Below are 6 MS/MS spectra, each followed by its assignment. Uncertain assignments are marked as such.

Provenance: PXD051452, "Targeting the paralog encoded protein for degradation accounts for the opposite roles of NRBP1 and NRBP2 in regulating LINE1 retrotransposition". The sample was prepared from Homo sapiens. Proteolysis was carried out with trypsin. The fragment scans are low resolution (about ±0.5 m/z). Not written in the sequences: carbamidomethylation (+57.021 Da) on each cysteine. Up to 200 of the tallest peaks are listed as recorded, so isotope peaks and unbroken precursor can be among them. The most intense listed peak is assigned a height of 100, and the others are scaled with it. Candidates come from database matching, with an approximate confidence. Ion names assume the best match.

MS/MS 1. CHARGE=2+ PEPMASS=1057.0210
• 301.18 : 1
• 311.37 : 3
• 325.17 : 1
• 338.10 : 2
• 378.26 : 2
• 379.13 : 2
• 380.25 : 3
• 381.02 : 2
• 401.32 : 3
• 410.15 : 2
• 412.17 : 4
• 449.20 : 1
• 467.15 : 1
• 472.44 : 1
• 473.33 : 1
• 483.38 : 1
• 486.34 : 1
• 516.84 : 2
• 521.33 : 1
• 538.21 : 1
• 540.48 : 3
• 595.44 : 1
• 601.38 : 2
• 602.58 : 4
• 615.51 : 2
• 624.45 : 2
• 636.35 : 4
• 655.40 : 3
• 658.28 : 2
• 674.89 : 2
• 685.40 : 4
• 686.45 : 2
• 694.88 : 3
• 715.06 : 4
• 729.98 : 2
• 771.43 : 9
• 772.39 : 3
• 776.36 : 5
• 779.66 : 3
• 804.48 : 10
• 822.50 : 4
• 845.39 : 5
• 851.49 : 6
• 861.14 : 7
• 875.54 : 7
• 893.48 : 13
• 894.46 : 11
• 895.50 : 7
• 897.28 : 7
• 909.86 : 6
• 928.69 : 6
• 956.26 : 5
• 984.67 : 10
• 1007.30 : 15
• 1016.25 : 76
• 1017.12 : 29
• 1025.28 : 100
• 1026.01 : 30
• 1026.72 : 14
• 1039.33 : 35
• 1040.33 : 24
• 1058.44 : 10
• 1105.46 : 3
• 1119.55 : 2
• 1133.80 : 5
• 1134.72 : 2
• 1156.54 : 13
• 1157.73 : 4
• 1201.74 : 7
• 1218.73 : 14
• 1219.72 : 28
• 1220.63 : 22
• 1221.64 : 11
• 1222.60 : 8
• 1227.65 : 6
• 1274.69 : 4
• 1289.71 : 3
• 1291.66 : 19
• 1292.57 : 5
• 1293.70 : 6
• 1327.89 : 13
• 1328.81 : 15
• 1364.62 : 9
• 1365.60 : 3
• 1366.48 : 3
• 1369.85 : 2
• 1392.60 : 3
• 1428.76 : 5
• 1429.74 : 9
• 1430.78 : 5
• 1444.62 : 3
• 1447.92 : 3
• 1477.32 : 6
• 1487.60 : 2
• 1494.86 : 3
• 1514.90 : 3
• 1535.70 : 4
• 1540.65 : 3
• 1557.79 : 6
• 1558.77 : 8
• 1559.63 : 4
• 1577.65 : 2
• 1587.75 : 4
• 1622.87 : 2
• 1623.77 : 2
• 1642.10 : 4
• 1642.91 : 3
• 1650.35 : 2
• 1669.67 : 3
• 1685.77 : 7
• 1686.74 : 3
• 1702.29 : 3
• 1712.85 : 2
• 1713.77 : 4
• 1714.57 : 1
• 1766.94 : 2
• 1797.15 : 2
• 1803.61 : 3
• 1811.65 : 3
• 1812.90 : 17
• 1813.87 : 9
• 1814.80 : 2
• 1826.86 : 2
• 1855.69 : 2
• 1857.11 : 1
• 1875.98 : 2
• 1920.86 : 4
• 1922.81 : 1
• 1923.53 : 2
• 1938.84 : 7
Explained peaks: 401.32 y3 +IIR, 601.38 y5 +EA, 771.43 y7 +GL, 1291.66 y12, 1428.76 y13 +H, 715.06 y13(2+), 1557.79 y14 +E, 1685.77 y15 +Q, 685.40 b6, 822.50 b7 +H, 893.48 b8 +A, 1938.84 b18, 1274.69 y12-NH3, 1540.65 y14-NH3, 804.48 b7-H2O, 875.54 b8-H2O, 1623.77 b15-H2O, 1920.86 b18-H2O, 772.39 y7+i, 1292.57 y12+i, 1686.74 y15+i
Candidate: (+42.01)-SQAVQEHASTNM(+15.99)GLEAIIR
Confidence: very weak, 35%
Runners-up: another sequence or form, moderate, 65%

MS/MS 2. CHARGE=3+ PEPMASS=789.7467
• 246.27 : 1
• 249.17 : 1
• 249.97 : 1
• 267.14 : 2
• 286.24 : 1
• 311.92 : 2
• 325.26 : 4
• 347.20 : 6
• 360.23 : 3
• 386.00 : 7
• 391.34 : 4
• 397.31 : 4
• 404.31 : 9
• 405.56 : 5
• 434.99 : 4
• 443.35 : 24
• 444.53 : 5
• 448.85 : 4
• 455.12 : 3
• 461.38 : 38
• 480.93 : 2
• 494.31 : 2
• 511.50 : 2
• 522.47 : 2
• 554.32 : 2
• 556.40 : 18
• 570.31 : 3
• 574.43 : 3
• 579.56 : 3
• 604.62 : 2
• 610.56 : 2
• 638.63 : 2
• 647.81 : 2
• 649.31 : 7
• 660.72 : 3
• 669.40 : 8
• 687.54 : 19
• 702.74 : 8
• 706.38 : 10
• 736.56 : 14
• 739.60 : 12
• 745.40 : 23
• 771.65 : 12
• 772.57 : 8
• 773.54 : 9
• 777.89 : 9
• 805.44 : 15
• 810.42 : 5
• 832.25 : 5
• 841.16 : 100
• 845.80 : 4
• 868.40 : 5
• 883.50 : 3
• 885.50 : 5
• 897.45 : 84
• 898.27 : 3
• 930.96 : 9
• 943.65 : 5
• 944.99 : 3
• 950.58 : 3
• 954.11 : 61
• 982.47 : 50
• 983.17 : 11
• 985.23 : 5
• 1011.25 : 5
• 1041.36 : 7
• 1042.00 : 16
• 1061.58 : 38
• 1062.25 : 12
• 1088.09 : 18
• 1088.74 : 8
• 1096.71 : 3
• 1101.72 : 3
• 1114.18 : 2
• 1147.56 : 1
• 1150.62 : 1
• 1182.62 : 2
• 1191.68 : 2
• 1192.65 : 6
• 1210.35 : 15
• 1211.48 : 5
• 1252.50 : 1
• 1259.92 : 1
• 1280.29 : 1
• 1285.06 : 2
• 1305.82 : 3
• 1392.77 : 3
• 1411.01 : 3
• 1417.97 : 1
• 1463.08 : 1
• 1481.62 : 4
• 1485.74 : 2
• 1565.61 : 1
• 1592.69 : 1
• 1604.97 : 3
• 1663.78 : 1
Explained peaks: 347.20 y3 +TAR, 404.31 y4 +G, 461.38 y5 +G, 574.43 y6 +L, 687.54 y7 +L, 579.56 y12(2+), 1417.97 y14 +FI, 950.58 b9, 649.31 b12(2+) +FIS, 1481.62 b14 +IA, 805.44 b15(2+) +Q, 841.16 b16(2+) +A, 897.45 b17(2+) +L, 954.11 b18(2+) +L, 982.47 b19(2+) +G, 1011.25 b20(2+) +G, 1061.58 b21(2+) +T, 443.35 y5-H2O, 556.40 y6-H2O, 669.40 y7-H2O, 1192.65 b11-H2O, 1392.77 b13-H2O, 1088.09 b22-H2O(2+), 444.53 y5-H2O+i
Candidate: (+26.02)-DGADIHSDLFISIAQALLGGTAR
Confidence: moderate, 70%
Runners-up: another sequence or form, very weak, 30%

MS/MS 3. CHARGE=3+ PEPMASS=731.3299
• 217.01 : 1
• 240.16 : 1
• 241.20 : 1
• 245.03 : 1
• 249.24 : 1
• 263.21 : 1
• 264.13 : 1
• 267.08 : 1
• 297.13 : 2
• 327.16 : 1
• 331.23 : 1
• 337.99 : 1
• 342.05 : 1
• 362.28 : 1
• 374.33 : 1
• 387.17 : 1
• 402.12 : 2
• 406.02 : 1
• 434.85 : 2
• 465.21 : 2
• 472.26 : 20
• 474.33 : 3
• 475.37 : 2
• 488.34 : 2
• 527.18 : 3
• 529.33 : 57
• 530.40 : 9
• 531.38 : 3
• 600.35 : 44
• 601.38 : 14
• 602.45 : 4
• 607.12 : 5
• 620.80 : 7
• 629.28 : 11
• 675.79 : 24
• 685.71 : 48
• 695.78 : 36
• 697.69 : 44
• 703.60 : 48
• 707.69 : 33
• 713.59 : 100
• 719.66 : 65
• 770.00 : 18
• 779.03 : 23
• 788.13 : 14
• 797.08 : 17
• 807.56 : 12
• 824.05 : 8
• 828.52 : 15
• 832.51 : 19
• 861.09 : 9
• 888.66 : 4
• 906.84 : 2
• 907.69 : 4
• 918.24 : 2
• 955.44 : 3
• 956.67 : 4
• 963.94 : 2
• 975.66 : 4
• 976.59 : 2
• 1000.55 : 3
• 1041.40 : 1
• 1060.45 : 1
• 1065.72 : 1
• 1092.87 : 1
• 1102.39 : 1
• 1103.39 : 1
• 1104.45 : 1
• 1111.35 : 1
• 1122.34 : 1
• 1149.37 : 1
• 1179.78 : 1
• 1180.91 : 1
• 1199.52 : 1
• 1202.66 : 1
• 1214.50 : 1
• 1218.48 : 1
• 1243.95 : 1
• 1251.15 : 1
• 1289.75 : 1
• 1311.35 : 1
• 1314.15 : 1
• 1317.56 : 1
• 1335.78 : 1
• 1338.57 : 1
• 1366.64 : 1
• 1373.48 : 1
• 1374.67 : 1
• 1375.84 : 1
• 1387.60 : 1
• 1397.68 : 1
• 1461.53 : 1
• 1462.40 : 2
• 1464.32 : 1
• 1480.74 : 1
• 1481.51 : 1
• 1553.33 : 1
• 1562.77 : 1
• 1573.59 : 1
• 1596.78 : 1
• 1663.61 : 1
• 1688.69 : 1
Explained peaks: 472.26 y4, 529.33 y5 +G, 600.35 y6 +A, 713.59 y7 +I, 828.52 y8 +D, 975.66 y9 +F, 488.34 y9(2+), 906.84 y16(2+), 963.94 y17(2+) +I, 607.12 b5, 797.08 b13(2+), 832.51 b14(2+) +A, 861.09 b15(2+) +G, 675.79 y12-H2O(2+), 788.13 b13-H2O(2+), 1000.55 b18-H2O(2+), 530.40 y5+i, 601.38 y6+i, 976.59 y9+i
Candidate: EHINLGCDM(+31.99)DFDIAGPSIR
Confidence: moderate, 80%
Runners-up: another sequence or form, very weak, 20%

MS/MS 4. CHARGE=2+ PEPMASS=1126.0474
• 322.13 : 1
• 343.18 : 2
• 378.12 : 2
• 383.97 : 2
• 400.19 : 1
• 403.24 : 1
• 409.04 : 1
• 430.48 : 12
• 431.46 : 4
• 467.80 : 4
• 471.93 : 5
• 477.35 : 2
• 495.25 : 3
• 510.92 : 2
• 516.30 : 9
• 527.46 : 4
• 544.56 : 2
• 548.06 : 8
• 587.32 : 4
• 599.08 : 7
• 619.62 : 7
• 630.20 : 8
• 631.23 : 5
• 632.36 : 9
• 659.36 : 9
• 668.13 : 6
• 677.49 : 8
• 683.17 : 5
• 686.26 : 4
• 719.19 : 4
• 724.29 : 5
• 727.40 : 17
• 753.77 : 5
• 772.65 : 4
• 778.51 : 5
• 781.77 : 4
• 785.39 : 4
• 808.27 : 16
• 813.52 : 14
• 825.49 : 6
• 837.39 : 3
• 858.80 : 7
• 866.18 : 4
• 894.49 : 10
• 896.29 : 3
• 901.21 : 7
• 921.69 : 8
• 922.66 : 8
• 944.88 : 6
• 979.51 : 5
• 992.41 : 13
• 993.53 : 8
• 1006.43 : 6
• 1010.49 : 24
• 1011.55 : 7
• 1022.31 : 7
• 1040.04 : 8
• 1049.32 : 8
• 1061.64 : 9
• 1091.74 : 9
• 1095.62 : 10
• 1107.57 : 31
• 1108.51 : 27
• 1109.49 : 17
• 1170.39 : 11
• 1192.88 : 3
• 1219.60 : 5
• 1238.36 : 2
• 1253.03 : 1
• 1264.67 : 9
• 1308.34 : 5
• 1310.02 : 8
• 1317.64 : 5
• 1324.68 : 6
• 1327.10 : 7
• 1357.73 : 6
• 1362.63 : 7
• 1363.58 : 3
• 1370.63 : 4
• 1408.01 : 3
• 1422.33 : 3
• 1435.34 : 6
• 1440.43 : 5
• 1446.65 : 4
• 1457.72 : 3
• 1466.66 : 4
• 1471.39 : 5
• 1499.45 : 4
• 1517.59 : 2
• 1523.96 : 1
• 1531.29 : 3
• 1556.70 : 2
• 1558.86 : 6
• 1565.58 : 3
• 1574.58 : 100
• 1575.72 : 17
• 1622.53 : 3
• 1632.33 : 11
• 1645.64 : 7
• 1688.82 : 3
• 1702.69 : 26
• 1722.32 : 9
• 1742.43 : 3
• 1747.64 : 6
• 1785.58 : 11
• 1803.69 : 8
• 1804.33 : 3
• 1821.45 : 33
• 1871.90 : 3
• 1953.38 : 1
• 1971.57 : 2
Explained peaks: 630.20 y6, 894.49 y8 +TY, 1264.67 y11 +QEI, 1574.58 y15, 1645.64 y16 +A, 1702.69 y17 +G, 944.88 y19(2+) +SV, 1040.04 y20(2+) +W(+3.99), 1821.45 b18, 1556.70 y15-H2O, 659.36 b7-H2O, 1440.43 b15-H2O, 1803.69 b18-H2O, 1575.72 y15+i
Candidate: GDW(+3.99)SVGAPGGVQEITYTVPADK
Confidence: strong, 90%
Formula: C99H151N25O35; Protein's organism: Homo sapiens

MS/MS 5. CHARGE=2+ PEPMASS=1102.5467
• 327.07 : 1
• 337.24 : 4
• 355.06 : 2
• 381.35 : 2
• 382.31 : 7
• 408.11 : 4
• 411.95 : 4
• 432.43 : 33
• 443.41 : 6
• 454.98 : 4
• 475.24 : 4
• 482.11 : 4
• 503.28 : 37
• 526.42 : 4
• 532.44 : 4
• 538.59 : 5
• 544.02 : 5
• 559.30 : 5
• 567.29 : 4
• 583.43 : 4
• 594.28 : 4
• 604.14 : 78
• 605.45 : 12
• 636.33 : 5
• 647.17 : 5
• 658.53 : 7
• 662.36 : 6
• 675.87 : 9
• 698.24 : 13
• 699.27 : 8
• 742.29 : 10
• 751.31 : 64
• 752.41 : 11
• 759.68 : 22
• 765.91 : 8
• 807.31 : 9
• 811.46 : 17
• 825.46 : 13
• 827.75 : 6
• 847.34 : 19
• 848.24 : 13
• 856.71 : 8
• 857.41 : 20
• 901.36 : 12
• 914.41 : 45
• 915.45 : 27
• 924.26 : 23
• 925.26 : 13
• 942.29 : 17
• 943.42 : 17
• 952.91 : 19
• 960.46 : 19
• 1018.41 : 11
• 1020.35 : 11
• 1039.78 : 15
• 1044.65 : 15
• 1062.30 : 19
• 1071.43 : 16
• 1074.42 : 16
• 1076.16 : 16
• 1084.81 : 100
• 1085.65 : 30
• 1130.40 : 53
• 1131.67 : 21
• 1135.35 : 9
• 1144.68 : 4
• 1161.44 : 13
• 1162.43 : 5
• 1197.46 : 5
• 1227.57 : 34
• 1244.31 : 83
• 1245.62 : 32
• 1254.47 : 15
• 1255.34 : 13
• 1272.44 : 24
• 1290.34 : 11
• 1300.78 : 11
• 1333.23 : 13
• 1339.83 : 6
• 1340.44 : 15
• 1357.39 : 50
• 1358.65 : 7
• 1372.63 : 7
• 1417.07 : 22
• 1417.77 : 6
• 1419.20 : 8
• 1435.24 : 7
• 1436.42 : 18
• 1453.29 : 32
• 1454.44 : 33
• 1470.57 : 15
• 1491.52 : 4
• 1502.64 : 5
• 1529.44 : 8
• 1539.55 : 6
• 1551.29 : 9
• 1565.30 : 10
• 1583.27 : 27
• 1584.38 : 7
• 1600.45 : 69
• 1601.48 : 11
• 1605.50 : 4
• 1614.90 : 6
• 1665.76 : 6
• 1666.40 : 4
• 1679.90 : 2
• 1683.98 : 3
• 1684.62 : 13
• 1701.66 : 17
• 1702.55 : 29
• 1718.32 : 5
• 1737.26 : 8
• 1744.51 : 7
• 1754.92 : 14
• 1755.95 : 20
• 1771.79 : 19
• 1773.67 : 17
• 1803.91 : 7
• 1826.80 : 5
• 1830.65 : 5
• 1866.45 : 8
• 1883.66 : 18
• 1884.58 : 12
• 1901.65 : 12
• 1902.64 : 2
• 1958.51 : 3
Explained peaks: 432.43 y3 +EQR, 503.28 y4 +A, 604.14 y5 +T, 751.31 y6 +F, 914.41 y7 +Y, 1130.40 y9 +SE, 1244.31 y10 +N, 1357.39 y11 +I, 1470.57 y12 +I, 605.45 b5, 847.34 b7 +EI, 960.46 b8 +I, 1074.42 b9 +N, 1161.44 b10 +S, 1290.34 b11 +E, 1600.45 b13 +YF, 1701.66 b14 +T, 1901.65 b16 +AE, 1340.44 y11-NH3, 1771.79 y14-H2O, 942.29 b8-H2O, 1272.44 b11-H2O, 1436.42 b12-NH3, 1684.62 b14-NH3, 1883.66 b16-H2O, 752.41 y6+i, 848.24 b7+i, 915.45 y7+i, 1162.43 b10+i, 1601.48 b13+i, 1884.58 b16-H2O+i, 1902.64 b16+i
Candidate: TVTIW(+3.99)EIINSEYFTAEQR
Confidence: strong, 85%
Runners-up: another sequence or form, very weak, 15%
Formula: C99H150N24O33; Protein's organism: Homo sapiens

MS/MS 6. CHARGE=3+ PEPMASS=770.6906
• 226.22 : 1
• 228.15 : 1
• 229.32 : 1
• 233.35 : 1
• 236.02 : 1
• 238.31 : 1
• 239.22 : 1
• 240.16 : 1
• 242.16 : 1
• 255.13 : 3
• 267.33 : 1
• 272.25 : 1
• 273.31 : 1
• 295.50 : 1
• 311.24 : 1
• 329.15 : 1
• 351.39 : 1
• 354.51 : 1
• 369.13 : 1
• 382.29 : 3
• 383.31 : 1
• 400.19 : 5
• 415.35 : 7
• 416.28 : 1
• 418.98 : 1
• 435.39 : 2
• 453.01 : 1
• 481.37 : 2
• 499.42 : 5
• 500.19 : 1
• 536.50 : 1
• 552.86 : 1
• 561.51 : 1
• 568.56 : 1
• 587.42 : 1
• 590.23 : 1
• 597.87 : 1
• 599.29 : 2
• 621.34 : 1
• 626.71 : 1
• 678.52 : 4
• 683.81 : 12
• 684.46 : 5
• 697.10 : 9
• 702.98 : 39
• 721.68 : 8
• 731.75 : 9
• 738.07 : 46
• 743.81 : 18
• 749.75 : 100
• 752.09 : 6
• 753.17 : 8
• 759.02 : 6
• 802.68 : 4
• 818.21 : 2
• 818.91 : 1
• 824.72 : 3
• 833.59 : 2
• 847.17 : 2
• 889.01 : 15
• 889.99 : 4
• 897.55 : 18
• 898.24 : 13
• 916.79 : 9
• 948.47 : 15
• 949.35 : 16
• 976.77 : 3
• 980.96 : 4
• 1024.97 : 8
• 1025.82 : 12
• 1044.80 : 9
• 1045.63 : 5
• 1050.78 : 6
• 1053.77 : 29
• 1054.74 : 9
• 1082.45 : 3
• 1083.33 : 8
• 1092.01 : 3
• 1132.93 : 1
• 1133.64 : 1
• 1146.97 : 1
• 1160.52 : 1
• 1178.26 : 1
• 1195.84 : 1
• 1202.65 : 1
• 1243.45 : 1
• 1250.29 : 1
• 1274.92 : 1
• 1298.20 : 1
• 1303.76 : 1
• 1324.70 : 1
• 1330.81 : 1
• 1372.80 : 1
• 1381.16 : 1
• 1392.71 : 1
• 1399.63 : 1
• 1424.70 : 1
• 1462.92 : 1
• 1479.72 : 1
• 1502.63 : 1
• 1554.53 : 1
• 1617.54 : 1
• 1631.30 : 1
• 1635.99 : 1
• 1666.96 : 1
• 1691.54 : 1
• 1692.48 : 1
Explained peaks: 415.35 y4, 897.55 y16(2+), 1024.97 y19(2+) +PGT, 683.81 y19(3+), 1053.77 y20(2+) +G, 702.98 y20(3+), 738.07 b15(2+), 802.68 b16(2+) +E, 1025.82 b20(2+), 1082.45 b21(2+) +N, 697.10 y20-H2O(3+) or y20-NH3(3+), 1044.80 y20-H2O(2+) or y20-NH3(2+)
Candidate: GM(+15.99)GPGTPAGYGRGRE(+14.02)EYEGPNK
Confidence: very weak, 30%
Runners-up: GM(+15.99)GPGTPAGYGRGREEYE(+14.02)GPNK, very weak, 25%; GM(+15.99)GPGTPAGYGRGREE(+14.02)YEGPNK, very weak, 15%; GM(+15.99)GPGTPAGYGR(+14.02)GREEYEGPNK, very weak, 10%; another sequence or form, very weak, 20%